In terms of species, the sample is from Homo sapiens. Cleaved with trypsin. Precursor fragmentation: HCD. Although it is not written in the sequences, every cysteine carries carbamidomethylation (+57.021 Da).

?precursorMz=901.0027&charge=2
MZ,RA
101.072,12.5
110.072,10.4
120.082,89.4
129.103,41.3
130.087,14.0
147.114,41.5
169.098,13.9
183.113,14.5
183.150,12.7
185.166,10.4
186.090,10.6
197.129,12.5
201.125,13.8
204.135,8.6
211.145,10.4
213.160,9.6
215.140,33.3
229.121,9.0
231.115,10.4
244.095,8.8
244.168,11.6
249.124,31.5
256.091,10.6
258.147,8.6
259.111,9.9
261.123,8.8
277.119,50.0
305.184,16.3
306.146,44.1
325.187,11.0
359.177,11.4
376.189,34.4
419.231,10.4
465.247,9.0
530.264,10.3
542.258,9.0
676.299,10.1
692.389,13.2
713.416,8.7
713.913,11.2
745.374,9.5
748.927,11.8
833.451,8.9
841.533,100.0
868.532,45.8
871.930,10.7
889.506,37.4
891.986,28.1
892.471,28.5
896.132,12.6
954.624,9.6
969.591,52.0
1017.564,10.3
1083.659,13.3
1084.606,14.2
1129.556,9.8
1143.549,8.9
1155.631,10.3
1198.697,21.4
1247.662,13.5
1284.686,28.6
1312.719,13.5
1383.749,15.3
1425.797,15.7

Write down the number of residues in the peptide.
16 amino acid residues.

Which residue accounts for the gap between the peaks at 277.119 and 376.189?
With a residue mass of 99.068, valine (V) matches the gap of 99.070.

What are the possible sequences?
EFVLNDELPGRIITGK - 99%

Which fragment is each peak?
immonium F 120.082, y1-18 129.103, y1-17 130.087, y1 147.114, internal LP-28 183.150, internal VL-28 185.166, internal IT-18 197.129, y2 204.135, internal LP 211.145, internal VL 213.160, internal IT 215.140, a2 249.124, b2-18 259.111, b2 277.119, y3 305.184, b3 376.189, y13(2+) 713.416, y13(2+) 13C 713.913, b13(2+) 748.927, y8 841.533, precursor-18(2+) 891.986, precursor-17(2+) 892.471, y9 954.624, y10 1083.659, y11 1198.697, y12 1312.719, b12 1383.749, y13 1425.797

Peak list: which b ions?
b2, b3, b12 and b13.

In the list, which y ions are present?
y1, y2, y3, y8, y9, y10, y11, y12 and y13.

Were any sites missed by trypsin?
Total missed: 1 (after R11).